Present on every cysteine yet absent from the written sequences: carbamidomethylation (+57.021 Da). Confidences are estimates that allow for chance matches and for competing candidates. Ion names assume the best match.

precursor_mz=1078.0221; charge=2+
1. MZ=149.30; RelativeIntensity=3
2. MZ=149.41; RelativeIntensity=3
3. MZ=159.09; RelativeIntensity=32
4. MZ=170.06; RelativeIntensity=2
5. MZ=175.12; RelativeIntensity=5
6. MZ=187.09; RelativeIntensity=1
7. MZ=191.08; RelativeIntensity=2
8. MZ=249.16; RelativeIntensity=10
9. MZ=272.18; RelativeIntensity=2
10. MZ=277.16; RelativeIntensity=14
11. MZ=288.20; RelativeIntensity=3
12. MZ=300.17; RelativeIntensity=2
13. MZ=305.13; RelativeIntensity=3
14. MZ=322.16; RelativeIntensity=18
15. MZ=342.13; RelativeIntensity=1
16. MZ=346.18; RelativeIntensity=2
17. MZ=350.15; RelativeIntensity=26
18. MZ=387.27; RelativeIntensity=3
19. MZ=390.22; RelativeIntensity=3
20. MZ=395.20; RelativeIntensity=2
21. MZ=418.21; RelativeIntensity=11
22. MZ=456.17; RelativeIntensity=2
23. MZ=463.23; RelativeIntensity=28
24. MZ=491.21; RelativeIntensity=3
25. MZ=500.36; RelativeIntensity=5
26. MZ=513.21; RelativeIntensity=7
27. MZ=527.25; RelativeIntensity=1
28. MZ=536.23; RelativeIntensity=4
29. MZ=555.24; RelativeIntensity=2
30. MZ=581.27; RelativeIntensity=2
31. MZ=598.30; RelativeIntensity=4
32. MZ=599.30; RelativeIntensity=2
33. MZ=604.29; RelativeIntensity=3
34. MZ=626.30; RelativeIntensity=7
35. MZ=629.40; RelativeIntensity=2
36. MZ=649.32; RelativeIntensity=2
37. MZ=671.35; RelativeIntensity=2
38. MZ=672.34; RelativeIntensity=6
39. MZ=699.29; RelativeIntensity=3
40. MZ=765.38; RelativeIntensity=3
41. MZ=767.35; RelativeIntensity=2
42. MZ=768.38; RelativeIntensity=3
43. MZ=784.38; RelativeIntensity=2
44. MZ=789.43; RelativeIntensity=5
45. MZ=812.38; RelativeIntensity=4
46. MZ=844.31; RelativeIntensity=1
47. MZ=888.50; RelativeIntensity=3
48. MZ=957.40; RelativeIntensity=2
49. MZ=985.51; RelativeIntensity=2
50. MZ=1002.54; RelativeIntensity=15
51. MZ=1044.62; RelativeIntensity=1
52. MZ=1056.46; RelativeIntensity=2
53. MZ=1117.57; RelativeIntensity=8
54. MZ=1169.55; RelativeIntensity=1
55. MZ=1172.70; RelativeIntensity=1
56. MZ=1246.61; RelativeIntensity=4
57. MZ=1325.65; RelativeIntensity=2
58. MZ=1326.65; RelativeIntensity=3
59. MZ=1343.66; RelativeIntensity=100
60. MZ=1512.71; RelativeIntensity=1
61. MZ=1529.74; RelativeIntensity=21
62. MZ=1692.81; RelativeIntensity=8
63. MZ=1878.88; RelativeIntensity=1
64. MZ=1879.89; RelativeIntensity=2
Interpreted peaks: immonium W (159.09); y_1 (175.12); a_2 (249.16); b_2 (277.16); y_2 (288.20); int. YW-CO (322.16); int. PED (342.13); int. YW (350.15); y_3 (387.27); int. PEDN (456.17); b_3 (463.23); y_4 (500.36); int. YWY (513.21); int. WYW (536.23); int. PEDNV (555.24); a_4 (598.30); b_4 (626.30); y_5 (629.40); y_11++ (672.34); int. YWYW (699.29); y_12++ (765.38); y_6 (789.43); b_5 (812.38); y_7 (888.50); y_8-NH3 (985.51); y_8 (1002.54); y_9 (1117.57); y_10 (1246.61); y_11-H2O (1325.65); y_11-NH3 (1326.65); y_11 (1343.66); y_12-NH3 (1512.71); y_12 (1529.74); y_13 (1692.81); y_14 (1878.88); y_14 iso1 (1879.89)
Potential peptides:
1. IYWYWPEDNVCELVIR [very high]
Modified residues: only the fixed ones | Elemental formula: C102H143N23O27S | Calculated mass: 2154.0244 Da | Intensity explained: 85% | Backbone bonds with an ion: 14 of 15 | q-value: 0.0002 | Measured neutral mass: 2154.030 Da | Residues whose order the peaks leave open: I1-Y2

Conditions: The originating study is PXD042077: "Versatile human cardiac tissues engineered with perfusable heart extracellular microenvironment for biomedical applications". The sample material stems from Sus scrofa domesticus. The sample: material: decellularized heart extracellular matrix hydrogel. The protease here was trypsin. The peptide ions were fragmented by HCD; the mass spectrometer was Q Exactive HF.